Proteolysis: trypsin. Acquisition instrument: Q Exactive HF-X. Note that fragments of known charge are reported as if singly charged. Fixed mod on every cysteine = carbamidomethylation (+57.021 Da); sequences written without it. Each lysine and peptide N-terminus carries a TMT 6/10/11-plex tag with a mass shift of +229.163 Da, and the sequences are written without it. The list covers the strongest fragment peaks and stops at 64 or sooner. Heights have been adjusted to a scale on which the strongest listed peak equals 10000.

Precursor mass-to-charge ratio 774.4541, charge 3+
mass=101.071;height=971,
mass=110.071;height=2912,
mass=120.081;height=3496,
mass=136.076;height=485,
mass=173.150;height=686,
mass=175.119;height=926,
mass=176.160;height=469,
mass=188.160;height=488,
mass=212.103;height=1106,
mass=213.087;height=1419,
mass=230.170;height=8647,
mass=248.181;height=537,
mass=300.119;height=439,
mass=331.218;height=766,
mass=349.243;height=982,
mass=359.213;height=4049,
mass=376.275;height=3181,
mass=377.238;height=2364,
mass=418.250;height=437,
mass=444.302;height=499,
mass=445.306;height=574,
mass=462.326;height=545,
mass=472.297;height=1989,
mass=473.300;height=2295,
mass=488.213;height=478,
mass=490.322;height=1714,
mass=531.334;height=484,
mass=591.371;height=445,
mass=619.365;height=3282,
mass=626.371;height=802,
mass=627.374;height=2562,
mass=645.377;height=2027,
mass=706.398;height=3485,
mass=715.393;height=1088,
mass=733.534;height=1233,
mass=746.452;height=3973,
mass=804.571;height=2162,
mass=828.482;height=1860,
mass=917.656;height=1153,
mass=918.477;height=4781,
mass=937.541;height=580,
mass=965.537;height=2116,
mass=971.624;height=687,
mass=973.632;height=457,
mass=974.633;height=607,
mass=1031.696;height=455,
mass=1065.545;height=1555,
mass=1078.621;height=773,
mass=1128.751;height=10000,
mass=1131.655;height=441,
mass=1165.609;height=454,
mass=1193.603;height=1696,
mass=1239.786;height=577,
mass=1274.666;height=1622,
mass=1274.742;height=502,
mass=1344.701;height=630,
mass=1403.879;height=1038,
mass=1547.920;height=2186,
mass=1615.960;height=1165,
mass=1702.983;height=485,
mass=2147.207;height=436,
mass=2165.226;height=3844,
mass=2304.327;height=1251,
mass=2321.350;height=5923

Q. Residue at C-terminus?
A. Residue: lysine (K).

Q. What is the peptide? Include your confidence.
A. FLESPDFQPNIAKK
Confidence: almost certain

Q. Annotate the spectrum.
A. 1128.75 is y(6); 230.17 is whole tag; 2321.35 is prec; 918.48 is b(6); 120.08 is imm F; 706.40 is b(4); 619.37 is b(3); 376.28 is y(1); 377.24 is b(1); 804.57 is y(3); 490.32 is b(2); 1193.60 is b(8); 1065.55 is b(7); 213.09 is int PD; 733.53 is y(2); 1615.96 is y(10); 917.66 is y(4); 212.10 is int PN; 1403.88 is y(8); 349.24 is a(1); 101.07 is imm Q; 1239.79 is y(7)-NH3; 462.33 is a(2); 1702.98 is y(11); 488.21 is int PDFQ; 1031.70 is y(5); 1165.61 is a(8); 591.37 is a(3); 300.12 is int SPD

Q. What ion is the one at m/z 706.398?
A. The signal at m/z 706.398 is annotated b(4): the first 4 residues (FLES), charge 1+.

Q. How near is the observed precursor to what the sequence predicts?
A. A theoretical m/z of 774.4539 puts the error at +0.2 ppm.